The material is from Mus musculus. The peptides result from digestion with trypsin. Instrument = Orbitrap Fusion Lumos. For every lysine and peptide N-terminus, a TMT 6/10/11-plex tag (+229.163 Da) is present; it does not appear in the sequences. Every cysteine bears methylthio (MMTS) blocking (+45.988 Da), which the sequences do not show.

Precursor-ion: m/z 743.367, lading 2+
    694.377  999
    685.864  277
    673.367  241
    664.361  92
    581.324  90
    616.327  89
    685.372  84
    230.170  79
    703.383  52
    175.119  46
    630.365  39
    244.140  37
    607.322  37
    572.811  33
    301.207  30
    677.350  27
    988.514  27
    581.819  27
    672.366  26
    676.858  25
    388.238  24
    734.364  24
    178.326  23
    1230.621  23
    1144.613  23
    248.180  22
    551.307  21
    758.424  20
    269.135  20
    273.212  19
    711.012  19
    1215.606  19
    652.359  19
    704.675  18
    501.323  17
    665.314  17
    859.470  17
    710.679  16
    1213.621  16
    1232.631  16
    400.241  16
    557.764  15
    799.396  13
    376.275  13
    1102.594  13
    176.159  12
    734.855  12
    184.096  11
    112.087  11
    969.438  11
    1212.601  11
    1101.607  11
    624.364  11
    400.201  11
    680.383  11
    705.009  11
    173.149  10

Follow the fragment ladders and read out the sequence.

Precursor at m/z 743.367 and 2+, hence neutral mass 1484.719 Da.

b series | from N-terminus | start H+ (1.007):
b1 301.207: +300.200 = A with the terminal +229.16
b2 388.238: +87.031 = S
b3 501.323: +113.085 = L/I
b4 630.365: +129.042 = E
b5 758.424: +128.059 = Q
b6 859.470: +101.046 = T
b7 988.514: +129.044 = E
b8 1144.613: +156.099 = R
MH+ - H2O - last b ion: 323.10 = a gap that this step does not resolve

Partial sequence: ASLEQTER(323.10 Da). Any L could be I.

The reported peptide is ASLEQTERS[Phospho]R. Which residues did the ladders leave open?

323.10 Da is S[Phospho]R, whose residues add up to 323.099.
Calculated mass 1484.719 Da; observed 1484.719 Da.

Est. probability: 0.99
Identified fragments: imm. R-NH3 112.087 | y1 175.119 | tag ion 230.170 | y2-H3PO4 244.140 | a1 273.212 | b1 301.207 | b2 388.238 | y3-H3PO4 400.241 | b3 501.323 | b8++ 572.811 | b9-H3PO4++ 607.322 | b4 630.365 | prec-H3PO4++ 694.377 | prec-H2O++ 734.364 | prec-NH3++ 734.855 | b5 758.424 | b6 859.470 | b7 988.514 | b8 1144.613